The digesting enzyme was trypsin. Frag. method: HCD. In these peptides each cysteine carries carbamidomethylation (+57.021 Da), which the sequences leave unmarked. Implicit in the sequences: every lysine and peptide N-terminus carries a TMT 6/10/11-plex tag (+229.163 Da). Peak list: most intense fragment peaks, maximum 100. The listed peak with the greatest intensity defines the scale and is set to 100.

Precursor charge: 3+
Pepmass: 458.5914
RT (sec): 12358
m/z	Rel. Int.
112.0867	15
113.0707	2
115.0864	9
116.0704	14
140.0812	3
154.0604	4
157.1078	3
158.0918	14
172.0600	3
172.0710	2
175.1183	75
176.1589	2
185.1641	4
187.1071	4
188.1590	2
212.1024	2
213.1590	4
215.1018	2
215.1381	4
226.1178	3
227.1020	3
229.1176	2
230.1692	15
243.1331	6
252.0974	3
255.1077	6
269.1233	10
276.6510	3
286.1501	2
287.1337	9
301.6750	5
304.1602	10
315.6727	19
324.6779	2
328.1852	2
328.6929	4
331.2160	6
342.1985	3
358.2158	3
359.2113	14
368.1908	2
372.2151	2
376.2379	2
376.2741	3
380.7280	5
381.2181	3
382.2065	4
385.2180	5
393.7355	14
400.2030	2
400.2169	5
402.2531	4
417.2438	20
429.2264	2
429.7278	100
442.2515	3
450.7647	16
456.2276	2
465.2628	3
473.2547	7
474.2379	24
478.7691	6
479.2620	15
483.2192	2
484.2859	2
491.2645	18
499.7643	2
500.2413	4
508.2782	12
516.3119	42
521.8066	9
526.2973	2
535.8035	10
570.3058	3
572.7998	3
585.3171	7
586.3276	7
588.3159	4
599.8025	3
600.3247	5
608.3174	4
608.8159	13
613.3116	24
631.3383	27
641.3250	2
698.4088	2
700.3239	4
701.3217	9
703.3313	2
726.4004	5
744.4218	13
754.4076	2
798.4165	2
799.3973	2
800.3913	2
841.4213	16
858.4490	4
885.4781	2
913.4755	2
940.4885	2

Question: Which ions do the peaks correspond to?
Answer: 112.0867 (imm. R-NH3), 157.1078 (y1-H2O), 158.0918 (y1-NH3), 175.1183 (y1), 185.1641 (internal-VL-CO), 187.1071 (internal-DV-CO), 213.1590 (internal-VL), 215.1018 (internal-DV), 215.1381 (internal-LE-CO), 229.1176 (internal-LD), 230.1692 (tag ion), 243.1331 (internal-LE), 286.1501 (y2-H2O), 287.1337 (y2-NH3), 304.1602 (y2), 315.6727 (b3++), 328.1852 (internal-LDV), 331.2160 (a1), 342.1985 (internal-VLE), 359.2113 (b1), 372.2151 (b4++), 385.2180 (internal-DRL), 400.2169 (y3-NH3), 417.2438 (y3), 429.7278 (b5++), 442.2515 (y7-NH3++), 450.7647 (y7++), 456.2276 (b2-H2O), 474.2379 (b2), 479.2620 (b6++), 484.2859 (internal-RLDV), 499.7643 (y8-NH3++), 500.2413 (internal-DRLD), 508.2782 (y8++), 516.3119 (y4), 535.8035 (b7++), 600.3247 (b8++), 613.3116 (b3-NH3), 631.3383 (y5), 726.4004 (b4-NH3), 744.4218 (y6), 841.4213 (b5-NH3), 858.4490 (b5), 940.4885 (b6-NH3)

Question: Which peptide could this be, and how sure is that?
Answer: EDRLDVLER
Certainty: 0.99

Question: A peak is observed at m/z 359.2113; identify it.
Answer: That peak, m/z 359.2113, is b1: the first residue (E), charge 1+.

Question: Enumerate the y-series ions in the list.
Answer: y1, y2, y3, y4, y5, y6, y7 and y8.

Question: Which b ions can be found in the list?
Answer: b1, b2, b3, b4, b5, b6, b7 and b8.

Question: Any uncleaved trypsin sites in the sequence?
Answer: The number of missed sites is 1: after R3.